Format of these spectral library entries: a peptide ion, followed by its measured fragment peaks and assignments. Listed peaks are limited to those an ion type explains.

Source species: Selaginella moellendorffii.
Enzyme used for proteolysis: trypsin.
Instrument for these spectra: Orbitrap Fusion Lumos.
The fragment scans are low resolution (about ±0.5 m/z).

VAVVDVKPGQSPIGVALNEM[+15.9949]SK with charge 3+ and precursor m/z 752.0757
peak 993.5 100.0 = y19++
peak 943.9 92.9 = y18++
peak 1043.0 57.5 = y20++
peak 808.6 45.8 = y7+ or b8+
peak 737.6 45.3 = y6+
peak 588.1 39.1 = y11++
peak 964.7 34.4 = y9+
peak 772.8 31.1 = y15++
peak 624.5 29.1 = y5+
peak 836.8 29.0 = y16++
peak 1080.9 23.8 = b11+
peak 738.6 22.2 = y6+ isotope
peak 711.6 18.8 = b7+
peak 583.5 12.5 = b6+
peak 965.8 12.1 = y9+ isotope
peak 484.4 11.6 = b5+
peak 712.8 10.4 = b7+ isotope
Confidence: almost certain